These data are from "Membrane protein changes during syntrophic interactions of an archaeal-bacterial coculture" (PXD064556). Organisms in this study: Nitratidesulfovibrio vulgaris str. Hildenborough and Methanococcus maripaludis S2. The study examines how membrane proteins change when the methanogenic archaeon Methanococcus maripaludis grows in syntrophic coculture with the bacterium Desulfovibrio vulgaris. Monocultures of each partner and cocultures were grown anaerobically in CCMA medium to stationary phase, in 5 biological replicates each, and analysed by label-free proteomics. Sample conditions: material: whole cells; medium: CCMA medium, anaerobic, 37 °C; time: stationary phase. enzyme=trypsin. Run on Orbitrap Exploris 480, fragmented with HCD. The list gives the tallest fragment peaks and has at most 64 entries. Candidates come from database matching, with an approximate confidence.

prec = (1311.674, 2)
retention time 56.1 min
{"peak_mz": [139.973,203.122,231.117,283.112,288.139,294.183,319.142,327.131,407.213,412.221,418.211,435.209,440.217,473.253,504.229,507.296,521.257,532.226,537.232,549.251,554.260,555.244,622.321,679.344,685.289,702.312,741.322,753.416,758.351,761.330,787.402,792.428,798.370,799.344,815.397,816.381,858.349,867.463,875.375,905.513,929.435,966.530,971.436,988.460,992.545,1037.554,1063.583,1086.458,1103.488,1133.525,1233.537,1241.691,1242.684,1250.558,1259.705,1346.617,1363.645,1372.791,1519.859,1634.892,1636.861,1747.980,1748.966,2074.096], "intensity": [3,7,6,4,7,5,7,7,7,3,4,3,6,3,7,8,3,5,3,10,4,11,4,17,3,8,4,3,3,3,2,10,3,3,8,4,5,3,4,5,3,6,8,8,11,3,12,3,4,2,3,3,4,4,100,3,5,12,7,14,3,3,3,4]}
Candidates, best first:
* MVGFNPDNIDFIPVASLLGDNVFK, confident
Modifications: none; Formula: C121H184N28O35S; Backbone bonds with an ion: 18 of 23; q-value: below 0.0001
Identified fragments: a2+ 203.122; b2+ 231.117; b3+ 288.139; y2+ 294.183; int. GFN 319.142; int. NPD 327.131; a4+ 407.213; int. VGFN 418.211; b4+ 435.209; int. PDNI 440.217; y4+ 507.296; a5+ 521.257; b5-NH3+ 532.226; b5+ 549.251; int. PDNID 555.244; y5+ 622.321; y6+ 679.344; int. PDNIDF 702.312; b7+ 761.330; y7+ 792.428; b8-NH3+ 858.349; b8+ 875.375; y8+ 905.513; b9-NH3+ 971.436; b9+ 988.460; y9+ 992.545; y19++ 1037.554; y10+ 1063.583; b10-NH3+ 1086.458; b10+ 1103.488; b11-NH3+ 1233.537; y12-H2O+ 1241.691; y12-NH3+ 1242.684; b11+ 1250.558; y12+ 1259.705; b12-NH3+ 1346.617; b12+ 1363.645; y13+ 1372.791; y14+ 1519.859; y15+ 1634.892; y16+ 1747.980; y19+ 2074.096